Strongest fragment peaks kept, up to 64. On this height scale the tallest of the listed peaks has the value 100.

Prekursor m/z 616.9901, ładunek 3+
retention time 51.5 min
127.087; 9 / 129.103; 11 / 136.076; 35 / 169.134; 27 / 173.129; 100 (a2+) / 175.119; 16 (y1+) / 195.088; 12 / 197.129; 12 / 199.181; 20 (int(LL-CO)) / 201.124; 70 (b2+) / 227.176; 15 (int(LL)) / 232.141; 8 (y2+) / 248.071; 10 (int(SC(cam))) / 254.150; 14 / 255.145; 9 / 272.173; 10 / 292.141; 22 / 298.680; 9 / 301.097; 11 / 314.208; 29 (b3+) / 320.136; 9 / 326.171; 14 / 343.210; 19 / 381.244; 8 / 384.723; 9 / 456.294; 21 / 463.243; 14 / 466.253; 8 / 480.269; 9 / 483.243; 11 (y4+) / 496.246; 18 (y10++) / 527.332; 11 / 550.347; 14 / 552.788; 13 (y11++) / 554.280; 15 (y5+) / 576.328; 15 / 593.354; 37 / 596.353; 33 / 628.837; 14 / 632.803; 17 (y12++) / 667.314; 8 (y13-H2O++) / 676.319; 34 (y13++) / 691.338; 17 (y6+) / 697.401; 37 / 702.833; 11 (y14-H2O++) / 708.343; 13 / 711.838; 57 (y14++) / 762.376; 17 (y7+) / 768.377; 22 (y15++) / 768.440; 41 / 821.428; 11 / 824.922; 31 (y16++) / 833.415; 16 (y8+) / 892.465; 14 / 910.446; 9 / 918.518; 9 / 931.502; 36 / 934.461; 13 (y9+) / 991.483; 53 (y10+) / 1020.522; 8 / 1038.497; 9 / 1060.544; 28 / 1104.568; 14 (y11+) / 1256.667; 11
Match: TVLLASC(cam)IGTAAHAGH(cam)GR, 75%

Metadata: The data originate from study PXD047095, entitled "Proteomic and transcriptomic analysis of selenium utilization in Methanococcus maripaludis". Sample origin: Methanococcus maripaludis. Sample details: strain: JJ (DSM 2067); genome: CP026606; material: cells; medium: McSe medium. Digestion of the proteins employed trypsin. These are HCD spectra acquired on Q Exactive.